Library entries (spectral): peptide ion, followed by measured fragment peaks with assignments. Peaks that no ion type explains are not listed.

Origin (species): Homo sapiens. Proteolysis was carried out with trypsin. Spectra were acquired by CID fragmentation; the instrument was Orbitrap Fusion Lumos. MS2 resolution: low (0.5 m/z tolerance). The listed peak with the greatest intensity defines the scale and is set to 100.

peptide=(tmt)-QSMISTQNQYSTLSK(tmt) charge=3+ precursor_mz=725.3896
359.26: 3 = y1-NH3
376.32: 31 = y1
377.31: 7 = y1 13C
427.33: 5 = b2-H2O
463.34: 100 = y2
464.32: 27 = y2 13C
576.44: 16 = y3
577.42: 8 = y3 13C
624.63: 22 = b9++
677.53: 8 = y4
678.47: 3 = y4 13C
689.44: 13 = b4
690.42: 7 = b4 13C
706.22: 76 = b10++
764.56: 16 = y5
765.62: 7 = y5 13C
776.45: 5 = b5
777.47: 3 = b5 13C
847.40: 22 = b13-H2O++
927.55: 4 = y6
928.57: 3 = y6 13C
1005.59: 4 = b7
Posterior probability: 0.99

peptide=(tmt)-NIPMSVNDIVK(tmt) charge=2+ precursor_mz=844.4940
316.23: 15 = a1
344.23: 80 = b1
376.30: 38 = y1
377.34: 12 = y1 13C
429.33: 48 = a2
457.33: 93 = b2
475.35: 21 = y2
476.38: 8 = y2 13C
588.47: 60 = y3
685.41: 11 = b4
703.51: 10 = y4
704.52: 4 = y4 13C
772.46: 12 = b5
773.53: 7 = b5 13C
817.65: 21 = y5
836.39: 50 = prec-NH3++
871.53: 8 = b6
916.59: 6 = y6
986.64: 8 = y7-NH3
1003.67: 11 = y7
1100.64: 33 = b8
1214.73: 31 = y9-NH3
1215.74: 8 = y9-NH3 13C
1231.79: 100 = y9
1312.76: 8 = b10
Posterior probability: 0.99

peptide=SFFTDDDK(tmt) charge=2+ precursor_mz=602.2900
207.19: 11 = a2
235.12: 12 = b2
364.21: 4 = b3-H2O
376.31: 24 = y1
382.21: 14 = b3
465.23: 5 = b4-H2O
476.26: 11 = y6-H2O++
483.27: 13 = b4
485.25: 100 = y6++
491.34: 21 = y2
580.25: 9 = b5-H2O
581.13: 2 = b5-H2O 13C
593.37: 57 = prec-H2O++
606.38: 1 = y3
695.28: 2 = b6-H2O
713.36: 9 = b6
721.43: 34 = y4
822.48: 54 = y5
828.35: 8 = b7
969.53: 24 = y6
Posterior probability: 0.99